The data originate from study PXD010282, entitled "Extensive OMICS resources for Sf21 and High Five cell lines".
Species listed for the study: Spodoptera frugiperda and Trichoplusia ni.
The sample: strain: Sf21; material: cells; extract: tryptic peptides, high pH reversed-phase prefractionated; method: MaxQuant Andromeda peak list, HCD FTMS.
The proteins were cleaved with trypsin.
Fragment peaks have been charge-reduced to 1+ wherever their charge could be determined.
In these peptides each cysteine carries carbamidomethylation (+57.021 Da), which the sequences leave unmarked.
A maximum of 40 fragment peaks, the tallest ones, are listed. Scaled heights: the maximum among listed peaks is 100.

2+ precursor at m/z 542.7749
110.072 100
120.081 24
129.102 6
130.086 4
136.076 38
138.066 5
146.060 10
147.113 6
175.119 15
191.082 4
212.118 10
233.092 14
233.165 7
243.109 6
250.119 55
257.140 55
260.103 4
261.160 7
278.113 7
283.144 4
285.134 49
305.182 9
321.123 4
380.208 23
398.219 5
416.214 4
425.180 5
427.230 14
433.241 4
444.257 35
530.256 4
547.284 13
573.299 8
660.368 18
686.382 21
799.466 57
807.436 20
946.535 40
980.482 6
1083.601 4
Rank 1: NYFLNQSAK
Estimated probability: 99%
Also possible: nothing close
Modified residues: none
Monoisotopic mass: 1083.5349 Da
Mass error: +0.3 ppm
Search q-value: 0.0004
Neutral mass: 1083.535 Da
Explained peaks: 147.113 [y1]; 305.182 [y3]; 433.241 [y4]; 547.284 [y5]; 660.368 [y6]; 807.436 [y7]; 278.113 [b2]; 425.180 [b3]; 129.102 [y1-H2O]; 130.086 [y1-NH3]; 416.214 [y4-NH3]; 530.256 [y5-NH3]; 260.103 [b2-H2O]; 250.119 [a2]; 120.081 [immonium F]; 136.076 [immonium Y]